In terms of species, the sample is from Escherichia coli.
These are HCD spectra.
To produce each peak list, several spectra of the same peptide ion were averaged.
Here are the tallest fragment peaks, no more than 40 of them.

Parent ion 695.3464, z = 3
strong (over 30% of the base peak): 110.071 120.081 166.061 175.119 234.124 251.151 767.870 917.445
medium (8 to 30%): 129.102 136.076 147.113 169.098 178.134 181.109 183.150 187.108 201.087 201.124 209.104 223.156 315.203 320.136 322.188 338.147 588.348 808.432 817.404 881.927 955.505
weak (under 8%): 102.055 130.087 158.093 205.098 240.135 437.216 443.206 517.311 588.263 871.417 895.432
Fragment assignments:
ion	m/z
immonium H	110.071
y16++	917.445
b2	251.151
y1	175.119
immonium F	120.081
y13++	767.870
y14++	817.404
a2	223.156
y15++	881.927
immonium Y	136.076
internal-HA	209.104
y7	808.432
internal-AE	201.087
internal-HA-CO	181.109
b3	322.188
y5	588.348
internal-HAE	338.147
y8	955.505
internal-HAE-H2O	320.136
internal-LS	201.124
internal-FG	205.098
internal-HAEV	437.216
immonium E	102.055
y1-NH3	158.093
y4	517.311
Candidates:
#1 IHAEVPLSEMFGYATQLR with a sodium ion in place of a proton (+21.982 Da) (unlocalised)	99%
From protein: Elongation factor G (fusA, P0A6M8); Protein positions: 654-671